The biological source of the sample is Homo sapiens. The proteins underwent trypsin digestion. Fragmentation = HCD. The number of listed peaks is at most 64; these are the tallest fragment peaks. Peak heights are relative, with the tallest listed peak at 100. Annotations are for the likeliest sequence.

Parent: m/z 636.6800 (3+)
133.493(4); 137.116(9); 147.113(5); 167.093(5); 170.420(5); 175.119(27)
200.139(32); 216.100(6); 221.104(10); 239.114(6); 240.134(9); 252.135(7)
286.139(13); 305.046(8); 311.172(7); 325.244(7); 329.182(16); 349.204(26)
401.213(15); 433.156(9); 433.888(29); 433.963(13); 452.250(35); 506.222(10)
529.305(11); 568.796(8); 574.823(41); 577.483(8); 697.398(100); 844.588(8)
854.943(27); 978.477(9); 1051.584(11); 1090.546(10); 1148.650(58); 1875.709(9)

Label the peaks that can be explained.
- 697.398: y(6)
- 1148.650: y(10)
- 574.823: y(10)^2+
- 452.250: int(EKPP)
- 200.139: b(2)
- 854.943: y(15)^2+
- 175.119: y(1)
- 349.204: y(6)^2+
- 329.182: b(3)
- 401.213: y(3)
- 1051.584: y(9)
- 529.305: y(4)
- 433.156: int(ESSE)
- 311.172: b(3)-18

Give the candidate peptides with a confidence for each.
AKESSEKPPEKPAKPER
Confidence: 99%
Next best: none

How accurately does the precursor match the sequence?
The theoretical m/z is 636.6777, which gives an error of +3.6 ppm.

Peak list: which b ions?
b2 and b3.

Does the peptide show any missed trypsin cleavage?
1 found, after K2.